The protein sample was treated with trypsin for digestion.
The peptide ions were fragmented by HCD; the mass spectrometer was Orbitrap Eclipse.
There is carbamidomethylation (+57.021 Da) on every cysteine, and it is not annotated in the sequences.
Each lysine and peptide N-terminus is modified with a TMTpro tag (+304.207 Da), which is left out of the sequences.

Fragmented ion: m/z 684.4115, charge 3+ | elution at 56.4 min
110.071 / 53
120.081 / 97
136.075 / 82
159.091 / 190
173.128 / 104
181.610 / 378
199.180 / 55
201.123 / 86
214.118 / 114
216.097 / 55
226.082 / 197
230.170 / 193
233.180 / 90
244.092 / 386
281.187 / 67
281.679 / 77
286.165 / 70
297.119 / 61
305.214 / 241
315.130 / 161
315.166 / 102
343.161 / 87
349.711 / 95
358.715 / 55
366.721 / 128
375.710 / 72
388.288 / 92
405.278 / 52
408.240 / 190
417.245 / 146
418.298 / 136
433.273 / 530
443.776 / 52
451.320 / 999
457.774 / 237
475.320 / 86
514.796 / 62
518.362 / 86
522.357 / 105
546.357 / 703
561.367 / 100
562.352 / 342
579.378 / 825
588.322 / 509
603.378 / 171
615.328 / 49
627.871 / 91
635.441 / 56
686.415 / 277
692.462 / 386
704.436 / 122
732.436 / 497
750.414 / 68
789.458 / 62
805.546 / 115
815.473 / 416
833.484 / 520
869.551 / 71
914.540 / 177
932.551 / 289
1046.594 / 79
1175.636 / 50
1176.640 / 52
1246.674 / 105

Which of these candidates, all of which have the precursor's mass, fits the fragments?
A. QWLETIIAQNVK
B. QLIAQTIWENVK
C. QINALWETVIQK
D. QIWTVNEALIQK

Option D, QIWTVNEALIQK. Number of matched b and y ions: 3 for A, 3 for B, 5 for C and 12 for D.

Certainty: confident
Ions assigned: 451.320 (y1), 579.378 (y2), 692.462 (y3), 805.546 (y4), 433.273 (b1), 546.357 (b2), 732.436 (b3), 833.484 (b4), 932.551 (b5), 1046.594 (b6), 1175.636 (b7), 1246.674 (b8), 561.367 (y2-H2O), 562.352 (y2-NH3), 281.679 (y2-NH3++), 815.473 (b4-H2O), 914.540 (b5-H2O), 405.278 (a1), 518.362 (a2), 704.436 (a3), 173.128 (TV-CO internal), 201.123 (TV internal), 214.118 (VN internal), 216.097 (NE-CO internal), 226.082 (NE-H2O internal), 244.092 (NE internal), 297.119 (NEA-H2O internal), 315.130 (NEA internal), 315.166 (TVN internal), 343.161 (VNE internal), 159.091 (immonium W), 305.214 (cleaved tag), 1176.640 (b7 isotope)